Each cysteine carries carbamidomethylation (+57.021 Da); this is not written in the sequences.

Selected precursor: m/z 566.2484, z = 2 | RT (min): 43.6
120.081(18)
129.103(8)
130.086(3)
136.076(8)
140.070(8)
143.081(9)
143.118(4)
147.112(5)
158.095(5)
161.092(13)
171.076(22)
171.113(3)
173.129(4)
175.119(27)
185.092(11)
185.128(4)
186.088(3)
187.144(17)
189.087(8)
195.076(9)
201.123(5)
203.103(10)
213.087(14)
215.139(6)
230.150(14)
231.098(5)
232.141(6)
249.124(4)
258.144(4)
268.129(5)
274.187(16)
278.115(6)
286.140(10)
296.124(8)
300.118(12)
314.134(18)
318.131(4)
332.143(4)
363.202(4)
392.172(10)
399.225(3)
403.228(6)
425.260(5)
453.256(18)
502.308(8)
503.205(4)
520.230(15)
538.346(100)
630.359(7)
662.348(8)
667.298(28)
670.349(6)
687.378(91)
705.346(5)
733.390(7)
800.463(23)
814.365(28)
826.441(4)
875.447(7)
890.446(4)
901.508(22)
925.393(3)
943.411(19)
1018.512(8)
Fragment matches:
120.081	imm F
158.095	y1-NH3
161.092	a2
171.076	b2-H2O
175.119	y1
189.087	b2
232.141	y2
300.118	b3-H2O
318.131	b3
392.172	y3
503.205	y4-NH3
520.230	y4
667.298	y5
814.365	y6
925.393	y7-H2O
943.411	y7
Putative IDs:
- STEFFQCGR, 0.99
Calculated mass: 1130.4815 Da
Backbone bonds with an ion: 7 of 8
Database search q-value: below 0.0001
Source protein: Dihydropteroate synthase (folP, Q1LLB0)
Protein's organism: Cupriavidus metallidurans
Precursor neutral mass: 1130.482 Da

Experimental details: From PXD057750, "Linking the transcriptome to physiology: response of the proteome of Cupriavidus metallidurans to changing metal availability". The biological source of the sample is Cupriavidus metallidurans CH34. The sample: medium: Tris-buffered mineral salt medium with sodium gluconate. Digestion protease: trypsin. Instrument: Orbitrap Exploris 480; fragmentation: HCD.